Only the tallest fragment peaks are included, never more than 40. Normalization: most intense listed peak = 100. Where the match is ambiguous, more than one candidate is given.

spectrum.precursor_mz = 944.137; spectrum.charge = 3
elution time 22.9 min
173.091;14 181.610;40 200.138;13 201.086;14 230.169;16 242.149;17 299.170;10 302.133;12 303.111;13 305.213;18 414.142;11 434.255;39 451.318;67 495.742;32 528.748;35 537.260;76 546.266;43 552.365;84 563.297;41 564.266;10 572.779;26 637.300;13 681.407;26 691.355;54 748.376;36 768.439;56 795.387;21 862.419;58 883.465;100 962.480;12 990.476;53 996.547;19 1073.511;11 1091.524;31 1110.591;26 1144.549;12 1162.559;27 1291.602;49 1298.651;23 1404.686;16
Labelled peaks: y1 +K(+304.21) 451.318; y2 +T 552.365; y3 +E 681.407; y4 +S 768.439; y5 +D 883.465; y6 +I 996.547; y7 +N 1110.591; y9 +GM 1298.651; b1 +(+304.21)-E 434.255; b2 +E 563.297; b3 +Q 691.355; b4 +G 748.376; b5 +N 862.419; b6 +Q 990.476; b7 +T 1091.524; b8 +A 1162.559; b9 +E 1291.602; b10 +L 1404.686; b7-18 1073.511; b8-18 1144.549; a6 962.480; internal TA 173.091; internal AE 201.086; internal LQ 242.149; internal LQG 299.170; internal TAE 302.133; internal GMN 303.111; whole tag 305.213
Possible sequences:
1. (+304.21)-EEQGNQTAELQGMNIDSETK(+304.21) - 99%
PTMs: a TMTpro tag on the N-terminus and a TMTpro tag on K20; Monoisotopic mass: 2829.3948 Da; Intensity explained: 74%; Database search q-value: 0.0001; Protein: Pannexin-1 (PANX1, Q96RD7); Protein positions: 390-409; Measured neutral mass: 2829.389 Da; Residues whose order the peaks leave open: G12-M13

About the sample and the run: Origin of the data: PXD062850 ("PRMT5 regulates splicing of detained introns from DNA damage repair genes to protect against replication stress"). Derived from Homo sapiens. Recorded for this sample: material: Merkel cell carcinoma cells. Protease for the digest: trypsin. The instrument was Orbitrap Eclipse, and the fragmentation method was HCD.